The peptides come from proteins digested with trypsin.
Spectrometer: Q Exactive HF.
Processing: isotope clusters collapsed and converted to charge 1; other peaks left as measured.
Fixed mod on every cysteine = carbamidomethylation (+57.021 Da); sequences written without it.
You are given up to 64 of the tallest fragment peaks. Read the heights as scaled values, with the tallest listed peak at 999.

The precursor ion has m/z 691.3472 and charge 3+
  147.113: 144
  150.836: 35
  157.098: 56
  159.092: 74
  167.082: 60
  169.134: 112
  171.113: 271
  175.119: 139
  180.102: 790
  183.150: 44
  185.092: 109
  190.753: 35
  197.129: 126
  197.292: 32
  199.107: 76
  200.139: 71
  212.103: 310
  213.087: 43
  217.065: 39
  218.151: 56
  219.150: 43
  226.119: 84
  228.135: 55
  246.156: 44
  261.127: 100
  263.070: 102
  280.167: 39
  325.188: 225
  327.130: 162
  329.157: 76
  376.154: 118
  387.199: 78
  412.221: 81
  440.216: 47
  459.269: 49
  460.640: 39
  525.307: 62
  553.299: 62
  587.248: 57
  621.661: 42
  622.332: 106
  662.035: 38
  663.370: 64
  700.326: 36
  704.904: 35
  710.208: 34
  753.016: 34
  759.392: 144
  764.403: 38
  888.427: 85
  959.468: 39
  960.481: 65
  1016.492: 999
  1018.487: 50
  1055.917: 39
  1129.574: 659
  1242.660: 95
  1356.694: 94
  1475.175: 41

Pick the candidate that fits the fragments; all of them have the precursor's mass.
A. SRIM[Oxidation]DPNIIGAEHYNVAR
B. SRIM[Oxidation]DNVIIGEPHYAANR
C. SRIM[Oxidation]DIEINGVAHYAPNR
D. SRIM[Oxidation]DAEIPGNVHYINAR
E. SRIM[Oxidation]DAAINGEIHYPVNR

A

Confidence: near certain
Peak assignments:
175.119  y(1)
246.156  y(2)
325.188  int PNI
327.130  int DPN
376.154  int IM[Oxidation]D
440.216  int DPNI
459.269  y(4)
622.332  y(5)
759.392  y(6)
888.427  y(7)
959.468  y(8)
1016.492  y(9)
1129.574  y(10)
1242.660  y(11)
1356.694  y(12)